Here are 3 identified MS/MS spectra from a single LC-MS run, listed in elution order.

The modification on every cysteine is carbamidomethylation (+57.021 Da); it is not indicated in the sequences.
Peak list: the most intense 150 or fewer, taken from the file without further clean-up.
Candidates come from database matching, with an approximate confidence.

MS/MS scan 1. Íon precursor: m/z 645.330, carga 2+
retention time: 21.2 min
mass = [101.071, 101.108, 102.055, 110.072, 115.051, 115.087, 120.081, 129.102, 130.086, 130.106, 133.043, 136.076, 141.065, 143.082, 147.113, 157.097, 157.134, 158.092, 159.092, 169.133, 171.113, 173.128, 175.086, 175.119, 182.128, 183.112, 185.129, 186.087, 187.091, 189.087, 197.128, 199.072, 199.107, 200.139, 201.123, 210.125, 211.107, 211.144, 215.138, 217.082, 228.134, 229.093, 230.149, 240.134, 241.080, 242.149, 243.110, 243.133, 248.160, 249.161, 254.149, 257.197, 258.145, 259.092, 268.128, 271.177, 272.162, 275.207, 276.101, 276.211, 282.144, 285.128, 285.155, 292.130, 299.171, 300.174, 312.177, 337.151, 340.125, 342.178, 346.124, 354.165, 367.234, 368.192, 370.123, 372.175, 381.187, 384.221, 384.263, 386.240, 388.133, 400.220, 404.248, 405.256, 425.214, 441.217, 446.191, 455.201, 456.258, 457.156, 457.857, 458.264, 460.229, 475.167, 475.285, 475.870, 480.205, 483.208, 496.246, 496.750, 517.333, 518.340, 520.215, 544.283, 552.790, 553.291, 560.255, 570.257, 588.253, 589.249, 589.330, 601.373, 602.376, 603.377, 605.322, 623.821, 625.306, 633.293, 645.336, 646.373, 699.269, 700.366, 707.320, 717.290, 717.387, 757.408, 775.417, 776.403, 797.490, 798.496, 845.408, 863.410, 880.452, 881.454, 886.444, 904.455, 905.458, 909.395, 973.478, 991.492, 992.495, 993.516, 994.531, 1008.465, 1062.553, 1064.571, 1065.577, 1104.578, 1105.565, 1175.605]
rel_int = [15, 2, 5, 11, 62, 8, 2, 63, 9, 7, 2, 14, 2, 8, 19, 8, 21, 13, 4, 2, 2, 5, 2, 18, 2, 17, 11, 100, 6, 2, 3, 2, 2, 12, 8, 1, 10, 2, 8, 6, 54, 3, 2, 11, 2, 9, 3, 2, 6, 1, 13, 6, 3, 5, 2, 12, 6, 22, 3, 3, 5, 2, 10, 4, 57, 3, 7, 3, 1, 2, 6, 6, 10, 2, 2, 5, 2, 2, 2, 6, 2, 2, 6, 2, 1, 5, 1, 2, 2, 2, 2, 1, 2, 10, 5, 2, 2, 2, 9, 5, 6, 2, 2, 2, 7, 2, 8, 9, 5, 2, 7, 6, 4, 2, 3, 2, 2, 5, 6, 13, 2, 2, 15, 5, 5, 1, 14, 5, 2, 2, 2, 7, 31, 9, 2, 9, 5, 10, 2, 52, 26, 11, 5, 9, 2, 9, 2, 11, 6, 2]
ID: [+43.0058]-AALSEEELEKK [firm]
Modified residues: carbamylation on the N-terminus; Protein's organism: Homo sapiens; Precursor neutral mass: 1288.645 Da; Order taken from the database: none
Peaks accounted for:
147.11 → y1
275.21 → y2
404.25 → y3
517.33 → y4
775.42 → y6
904.46 → y7
991.49 → y8
496.25 → y8^2+
1104.58 → y9
552.79 → y9^2+
1175.61 → y10
115.05 → b1
186.09 → b2
299.17 → b3
129.10 → y1-18
130.09 → y1-17
257.20 → y2-18
386.24 → y3-18
757.41 → y6-18
886.44 → y7-18
973.48 → y8-18
544.28 → y9-17^2+
368.19 → b4-18
158.09 → a2
271.18 → a3
645.34 → precursor^2+
254.15 → internal ALS-18
272.16 → internal ALS
346.12 → internal SEE
354.17 → internal EEL-18
370.12 → internal EEE-18
372.18 → internal EEL
388.13 → internal EEE
475.17 → internal SEEE
101.11 → immonium K
102.06 → immonium E
130.11 → y1-18 isotope
187.09 → b2 isotope
276.21 → y2 isotope
300.17 → b3 isotope
496.75 → y8^2+ isotope
518.34 → y4 isotope
553.29 → y9^2+ isotope
905.46 → y7 isotope
992.50 → y8 isotope

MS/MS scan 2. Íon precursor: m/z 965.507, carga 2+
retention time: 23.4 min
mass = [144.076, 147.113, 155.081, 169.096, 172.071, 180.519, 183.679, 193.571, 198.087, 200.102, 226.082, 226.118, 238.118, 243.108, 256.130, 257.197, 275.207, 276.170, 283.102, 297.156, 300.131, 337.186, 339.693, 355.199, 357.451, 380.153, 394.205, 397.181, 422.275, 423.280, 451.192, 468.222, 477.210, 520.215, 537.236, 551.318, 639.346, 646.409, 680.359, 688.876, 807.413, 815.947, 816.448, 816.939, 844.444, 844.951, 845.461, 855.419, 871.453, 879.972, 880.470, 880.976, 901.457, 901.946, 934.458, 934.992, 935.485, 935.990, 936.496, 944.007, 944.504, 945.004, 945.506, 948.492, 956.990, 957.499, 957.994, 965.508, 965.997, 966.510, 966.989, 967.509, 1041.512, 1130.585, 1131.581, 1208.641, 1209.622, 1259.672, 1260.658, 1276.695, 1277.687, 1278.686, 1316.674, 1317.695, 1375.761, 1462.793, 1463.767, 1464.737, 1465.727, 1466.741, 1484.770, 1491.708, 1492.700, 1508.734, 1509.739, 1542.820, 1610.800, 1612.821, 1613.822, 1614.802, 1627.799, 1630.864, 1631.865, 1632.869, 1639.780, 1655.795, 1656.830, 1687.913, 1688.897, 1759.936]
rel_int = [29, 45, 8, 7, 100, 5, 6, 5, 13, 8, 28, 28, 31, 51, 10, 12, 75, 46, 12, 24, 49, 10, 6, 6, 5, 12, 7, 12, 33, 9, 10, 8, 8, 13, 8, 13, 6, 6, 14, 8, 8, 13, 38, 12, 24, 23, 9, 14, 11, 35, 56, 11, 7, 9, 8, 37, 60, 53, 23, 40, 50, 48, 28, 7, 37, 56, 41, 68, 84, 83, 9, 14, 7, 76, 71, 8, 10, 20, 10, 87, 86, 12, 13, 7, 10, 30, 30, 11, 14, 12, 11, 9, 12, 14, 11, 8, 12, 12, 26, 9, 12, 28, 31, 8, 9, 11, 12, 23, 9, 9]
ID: [+43.0058]-QAGPASVPLRTEEEFKK [firm]
Modified residues: carbamylation on the N-terminus; Protein's organism: Homo sapiens; Precursor neutral mass: 1928.999 Da; Order taken from the database: P8-E12
Peaks accounted for:
147.11 → y1
275.21 → y2
422.28 → y3
551.32 → y4
680.36 → y5
1276.70 → y10
1375.76 → y11
1462.79 → y12
1630.86 → y14
815.95 → y14^2+
1687.91 → y15
844.44 → y15^2+
879.97 → y16^2+
172.07 → b1
243.11 → b2
300.13 → b3
397.18 → b4
468.22 → b5
1508.73 → b14
1655.80 → b15
257.20 → y2-18
1259.67 → y10-17
871.45 → y16-17^2+
226.08 → b2-17
283.10 → b3-17
380.15 → b4-17
451.19 → b5-17
537.24 → b6-18
1491.71 → b14-17
144.08 → a1
1627.80 → a15
956.99 → precursor-17^2+
965.51 → precursor^2+
155.08 → internal GP
169.10 → internal PA
226.12 → internal AGP
238.12 → internal PAS-18
256.13 → internal PAS
276.17 → internal FK
297.16 → internal AGPA
355.20 → internal PASV
423.28 → y3 isotope
844.95 → y15^2+ isotope
880.47 → y16^2+ isotope
880.98 → y16^2+ 2nd isotope
957.50 → precursor-17^2+ isotope
957.99 → precursor-17^2+ 2nd isotope
1277.69 → y10 isotope
1278.69 → y10 2nd isotope
1492.70 → b14-17 isotope
1509.74 → b14 isotope
1631.87 → y14 isotope
1632.87 → y14 2nd isotope

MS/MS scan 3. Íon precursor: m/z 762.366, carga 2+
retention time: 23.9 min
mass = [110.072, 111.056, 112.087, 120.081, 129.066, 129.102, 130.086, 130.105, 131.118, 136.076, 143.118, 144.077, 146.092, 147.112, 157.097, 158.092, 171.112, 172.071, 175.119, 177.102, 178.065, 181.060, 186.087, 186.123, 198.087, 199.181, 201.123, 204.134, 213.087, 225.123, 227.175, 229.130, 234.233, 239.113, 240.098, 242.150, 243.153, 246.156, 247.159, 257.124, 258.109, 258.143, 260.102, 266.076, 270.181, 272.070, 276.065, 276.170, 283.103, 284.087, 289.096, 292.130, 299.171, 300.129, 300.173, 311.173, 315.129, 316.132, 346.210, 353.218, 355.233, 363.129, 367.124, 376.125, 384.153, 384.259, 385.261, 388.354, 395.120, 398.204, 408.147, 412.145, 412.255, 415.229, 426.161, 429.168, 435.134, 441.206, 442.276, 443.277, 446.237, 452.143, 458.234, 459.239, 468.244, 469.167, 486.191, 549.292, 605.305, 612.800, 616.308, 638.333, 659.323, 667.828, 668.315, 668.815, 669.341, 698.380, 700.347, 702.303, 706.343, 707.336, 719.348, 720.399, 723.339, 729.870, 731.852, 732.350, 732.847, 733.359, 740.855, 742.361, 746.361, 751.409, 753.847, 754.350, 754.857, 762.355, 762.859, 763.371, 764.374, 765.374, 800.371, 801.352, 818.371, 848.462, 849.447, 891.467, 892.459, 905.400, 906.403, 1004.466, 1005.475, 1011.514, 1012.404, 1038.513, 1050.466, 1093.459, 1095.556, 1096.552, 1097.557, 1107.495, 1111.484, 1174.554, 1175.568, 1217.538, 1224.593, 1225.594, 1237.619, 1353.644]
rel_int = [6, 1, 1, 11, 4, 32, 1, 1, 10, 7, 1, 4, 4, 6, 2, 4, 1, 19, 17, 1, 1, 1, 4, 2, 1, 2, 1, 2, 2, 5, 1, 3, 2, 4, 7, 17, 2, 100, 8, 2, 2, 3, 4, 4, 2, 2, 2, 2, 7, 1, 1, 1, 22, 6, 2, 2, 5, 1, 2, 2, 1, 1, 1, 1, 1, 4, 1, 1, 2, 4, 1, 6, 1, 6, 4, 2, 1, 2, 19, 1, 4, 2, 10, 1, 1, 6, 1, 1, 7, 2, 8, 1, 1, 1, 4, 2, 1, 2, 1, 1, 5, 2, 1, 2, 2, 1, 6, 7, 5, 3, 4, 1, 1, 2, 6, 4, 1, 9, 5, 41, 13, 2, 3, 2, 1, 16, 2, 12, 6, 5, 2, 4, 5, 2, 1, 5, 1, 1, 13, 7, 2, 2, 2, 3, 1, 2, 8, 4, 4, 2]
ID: [+43.0058]-QQEGFKGTFPDAR [firm]
Modified residues: carbamylation on the N-terminus; Protein's organism: Homo sapiens; Precursor neutral mass: 1522.717 Da; Order taken from the database: K6-G7, P10-D11
Peaks accounted for:
175.12 → y1
246.16 → y2
458.23 → y4
605.31 → y5
706.34 → y6
891.47 → y8
446.24 → y8^2+
1095.56 → y10
1224.59 → y11
612.80 → y11^2+
172.07 → b1
300.13 → b2
429.17 → b3
486.19 → b4
818.37 → b7
158.09 → y1-17
229.13 → y2-17
441.21 → y4-17
667.83 → y12-18^2+
668.32 → y12-17^2+
283.10 → b2-17
412.15 → b3-17
469.17 → b4-17
800.37 → b7-18
801.35 → b7-17
144.08 → a1
753.85 → precursor-17^2+
186.12 → internal KG
213.09 → internal PD
240.10 → internal QE-18
258.11 → internal QE
276.17 → internal FK
315.13 → internal QEG
112.09 → immonium R-17
120.08 → immonium F
247.16 → y2 isotope
316.13 → internal QEG isotope
459.24 → y4 isotope
668.82 → y12-17^2+ isotope
754.35 → precursor-17^2+ isotope
754.86 → precursor-17^2+ 2nd isotope
1096.55 → y10 isotope
1097.56 → y10 2nd isotope
1225.59 → y11 isotope

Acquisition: Sampled organism(s): Homo sapiens. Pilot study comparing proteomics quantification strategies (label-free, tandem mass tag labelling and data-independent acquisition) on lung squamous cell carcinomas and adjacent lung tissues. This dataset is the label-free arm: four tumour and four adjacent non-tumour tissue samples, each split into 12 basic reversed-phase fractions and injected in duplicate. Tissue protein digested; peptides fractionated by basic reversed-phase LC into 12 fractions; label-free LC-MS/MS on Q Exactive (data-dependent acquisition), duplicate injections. Sample details: material: lung tissue; clinical group: lung squamous cell carcinoma tumor; method: label-free LC-MS/MS, Q Exactive, basic reversed-phase fractionation; fraction: bRPLC fraction 07. Proteolysis was carried out with trypsin. Fragmentation technique: HCD.